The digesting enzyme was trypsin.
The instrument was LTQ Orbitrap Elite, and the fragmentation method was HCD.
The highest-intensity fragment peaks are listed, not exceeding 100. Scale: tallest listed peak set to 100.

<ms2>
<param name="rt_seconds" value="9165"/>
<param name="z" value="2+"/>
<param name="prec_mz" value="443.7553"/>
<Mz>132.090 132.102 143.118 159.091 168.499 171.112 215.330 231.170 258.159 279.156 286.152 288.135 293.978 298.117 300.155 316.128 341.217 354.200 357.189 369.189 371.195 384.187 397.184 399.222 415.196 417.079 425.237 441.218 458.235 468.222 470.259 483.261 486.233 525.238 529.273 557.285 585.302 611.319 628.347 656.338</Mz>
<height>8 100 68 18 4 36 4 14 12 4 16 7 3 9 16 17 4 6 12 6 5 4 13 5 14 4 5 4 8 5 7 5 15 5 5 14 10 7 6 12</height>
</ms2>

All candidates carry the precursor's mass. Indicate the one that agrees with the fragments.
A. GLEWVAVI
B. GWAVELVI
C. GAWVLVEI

A = GLEWVAVI.

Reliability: very high
Annotation: 132.102 y1; 143.118 a2; 159.091 Imm-W; 171.112 b2; 231.170 y2; 258.159 internal-WV-CO; 286.152 internal-WV; 288.135 internal-EW-CO; 298.117 internal-EW-H2O; 300.155 b3; 316.128 internal-EW; 357.189 internal-WVA; 397.184 internal-EWV-H2O; 415.196 internal-EWV; 458.235 a4; 468.222 b4-H2O; 486.233 b4; 585.302 b5; 628.347 a6; 656.338 b6